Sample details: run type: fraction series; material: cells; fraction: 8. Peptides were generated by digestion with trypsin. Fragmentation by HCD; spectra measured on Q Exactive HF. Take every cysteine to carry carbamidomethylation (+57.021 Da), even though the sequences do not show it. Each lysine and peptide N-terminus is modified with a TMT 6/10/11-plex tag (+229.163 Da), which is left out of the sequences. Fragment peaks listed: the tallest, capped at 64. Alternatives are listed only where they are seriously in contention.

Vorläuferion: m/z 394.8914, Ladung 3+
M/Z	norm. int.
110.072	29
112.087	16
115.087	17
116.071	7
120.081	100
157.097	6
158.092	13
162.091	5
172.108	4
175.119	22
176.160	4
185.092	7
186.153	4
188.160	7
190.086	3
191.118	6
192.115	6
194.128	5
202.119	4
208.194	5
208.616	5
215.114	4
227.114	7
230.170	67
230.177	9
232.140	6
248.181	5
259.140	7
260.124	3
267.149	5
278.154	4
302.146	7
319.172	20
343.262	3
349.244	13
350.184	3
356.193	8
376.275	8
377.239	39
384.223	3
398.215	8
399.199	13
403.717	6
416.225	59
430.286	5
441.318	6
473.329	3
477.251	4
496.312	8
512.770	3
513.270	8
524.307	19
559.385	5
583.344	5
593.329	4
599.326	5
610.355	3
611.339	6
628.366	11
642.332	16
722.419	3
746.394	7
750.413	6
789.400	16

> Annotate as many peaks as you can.
112.087 is R-NH3 immonium | 120.081 is F immonium | 157.097 is PS-CO internal | 158.092 is y(1)-NH3 | 175.119 is y(1) | 185.092 is PS internal | 208.616 is y(4)++ | 215.114 is y(2)-NH3 | 230.170 is tag ion | 232.140 is y(2) | 278.154 is y(5)-NH3++ | 302.146 is y(3)-NH3 | 319.172 is y(3) | 349.244 is a(1) | 377.239 is b(1) | 384.223 is b(4)++ | 398.215 is y(4)-H2O | 399.199 is y(4)-NH3 | 403.717 is y(7)++ | 416.225 is y(4) | 496.312 is a(2) | 524.307 is b(2) | 583.344 is a(3) | 593.329 is b(3)-H2O | 611.339 is b(3) | 642.332 is y(6)-NH3 | 750.413 is b(4)-NH3 | 789.400 is y(7)-NH3

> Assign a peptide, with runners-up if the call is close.
* FFSRPSGR (99%)

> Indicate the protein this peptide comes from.
RRP12-like protein (RRP12, Q5JTH9), residues 41 to 48.

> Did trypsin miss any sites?
It has none.